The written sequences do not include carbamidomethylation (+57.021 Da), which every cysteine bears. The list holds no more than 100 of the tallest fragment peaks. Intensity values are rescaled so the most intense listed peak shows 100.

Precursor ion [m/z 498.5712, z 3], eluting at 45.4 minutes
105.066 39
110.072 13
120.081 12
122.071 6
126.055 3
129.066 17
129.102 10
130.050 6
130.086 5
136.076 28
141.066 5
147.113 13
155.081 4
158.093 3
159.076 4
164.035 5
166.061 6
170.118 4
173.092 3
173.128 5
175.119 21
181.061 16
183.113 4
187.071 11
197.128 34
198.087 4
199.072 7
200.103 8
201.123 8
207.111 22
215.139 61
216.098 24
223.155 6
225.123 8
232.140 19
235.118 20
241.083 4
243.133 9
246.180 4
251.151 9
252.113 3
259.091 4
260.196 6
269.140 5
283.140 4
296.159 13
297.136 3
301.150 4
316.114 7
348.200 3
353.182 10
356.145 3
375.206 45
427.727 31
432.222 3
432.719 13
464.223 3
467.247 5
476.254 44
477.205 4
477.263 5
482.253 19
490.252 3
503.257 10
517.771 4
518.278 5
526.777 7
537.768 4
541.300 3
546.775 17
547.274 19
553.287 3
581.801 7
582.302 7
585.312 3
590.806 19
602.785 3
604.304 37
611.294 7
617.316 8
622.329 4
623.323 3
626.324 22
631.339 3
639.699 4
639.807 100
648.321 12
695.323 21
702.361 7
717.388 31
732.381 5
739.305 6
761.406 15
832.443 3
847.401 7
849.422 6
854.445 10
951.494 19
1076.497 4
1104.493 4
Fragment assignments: y1 +R at 175.119; y7(2+) at 432.719; y8(2+) +V at 482.253; y9(2+) +E at 546.775; y10(2+) +E at 611.294; y11(2+) +G at 639.807; b2 +SQ at 216.098; y1-17 at 158.093; y5-17 at 585.312; y6-17 at 732.381; y7-17 at 847.401; y9-18(2+) at 537.768; y10-17(2+) at 602.785; y12-17(2+) at 695.323; b2-18 at 198.087; b2-17 at 199.072; GEE internal at 316.114; imm. F at 120.081; y9(2+) isotope at 547.274
Potential peptides:
* SQGEEVDFARAER (prob. 0.99)
Chemical formula: C61H96N20O24 | Precursor mass error: +0.8 ppm | Explained intensity: 25% | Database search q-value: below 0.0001 | From protein: N(G),N(G)-dimethylarginine dimethylaminohydrolase 1 (Ddah1, Q9CWS0) | Position in protein: 33-45 | Protein's organism: Mus musculus | Neutral mass: 1492.692 Da | Order not fixed by the main ion series: S1-Q2, D7-E12
Likely co-fragmented peptide: EIAGATPHITAAEGR (3+, m/z 498.60): y2 at 232.140; b2 at 243.133; y4 at 432.222; y5 at 503.257; y6 at 604.304; y7 at 717.388; y8 at 854.445; y9 at 951.494

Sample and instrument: Taxon: Mus musculus. Frozen retinas ground in liquid nitrogen, lysed in SDC buffer, reduced with TCEP, alkylated with chloroacetamide, digested with Lys-C and trypsin, desalted on C18; label-free DDA LC-MS/MS on Q Exactive, MaxQuant/MaxLFQ quantification. Sample details: material: retina; genotype: Pde6b rd10 homozygous; health: retinitis pigmentosa model; time: postnatal day 38; setting: dark rearing to postnatal day 28, then cyclic light rearing for 9 days; sex: female. Digested with trypsin. Mass spectrometer Q Exactive, fragmentation HCD.